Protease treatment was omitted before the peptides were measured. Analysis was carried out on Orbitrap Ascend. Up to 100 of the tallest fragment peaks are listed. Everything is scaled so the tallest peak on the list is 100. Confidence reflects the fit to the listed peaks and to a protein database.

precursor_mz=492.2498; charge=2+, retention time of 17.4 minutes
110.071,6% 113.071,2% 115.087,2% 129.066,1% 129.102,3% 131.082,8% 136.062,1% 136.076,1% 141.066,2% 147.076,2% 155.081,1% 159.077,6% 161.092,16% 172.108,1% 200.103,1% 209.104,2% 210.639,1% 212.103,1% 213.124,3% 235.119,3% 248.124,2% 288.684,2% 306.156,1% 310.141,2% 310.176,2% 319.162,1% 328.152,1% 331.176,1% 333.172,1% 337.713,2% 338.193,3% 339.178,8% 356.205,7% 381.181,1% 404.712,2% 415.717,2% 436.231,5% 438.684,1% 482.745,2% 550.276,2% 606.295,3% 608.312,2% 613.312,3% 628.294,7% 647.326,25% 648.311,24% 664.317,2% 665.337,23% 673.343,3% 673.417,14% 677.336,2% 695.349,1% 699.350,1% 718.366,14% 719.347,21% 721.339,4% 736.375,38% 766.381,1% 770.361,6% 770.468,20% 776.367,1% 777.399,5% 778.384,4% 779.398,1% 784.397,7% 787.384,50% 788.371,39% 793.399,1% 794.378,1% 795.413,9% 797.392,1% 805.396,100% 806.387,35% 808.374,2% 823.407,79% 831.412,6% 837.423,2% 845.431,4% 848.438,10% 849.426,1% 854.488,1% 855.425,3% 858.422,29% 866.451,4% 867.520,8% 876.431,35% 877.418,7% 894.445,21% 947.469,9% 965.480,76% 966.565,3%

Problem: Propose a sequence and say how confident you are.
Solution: QARPPDASAA
How sure: high

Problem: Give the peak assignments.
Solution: 131.082 [AS-CO internal], 141.066 [AS-H2O internal], 159.077 [AS internal], 161.092 [y2], 172.108 [a2], 200.103 [b2], 248.124 [y3], 310.141 [PPD internal], 319.162 [y4], 333.172 [b6++], 338.193 [b3-H2O], 339.178 [b3-NH3], 356.205 [b3], 436.231 [b4-NH3], 628.294 [y7], 647.326 [b6-H2O], 648.311 [b6-NH3], 665.337 [b6], 718.366 [b7-H2O], 719.347 [b7-NH3], 736.375 [b7], 766.381 [y8-H2O], 784.397 [y8], 795.413 [a8], 805.396 [b8-H2O], 806.387 [b8-NH3], 823.407 [b8], 837.423 [y9-H2O], 855.425 [y9], 866.451 [a9], 876.431 [b9-H2O], 877.418 [b9-NH3], 894.445 [b9]

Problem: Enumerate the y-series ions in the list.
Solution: y2, y3, y4, y7, y8 and y9.

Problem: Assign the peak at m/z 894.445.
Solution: The peak at m/z 894.445 comes from b9, that is, the first 9 residues (QARPPDASA), charge 1+.

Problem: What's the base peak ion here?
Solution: Ion: b8-H2O. m/z: 805.396. Corresponds to the first 8 residues (QARPPDAS), charge 1+ after loss of water.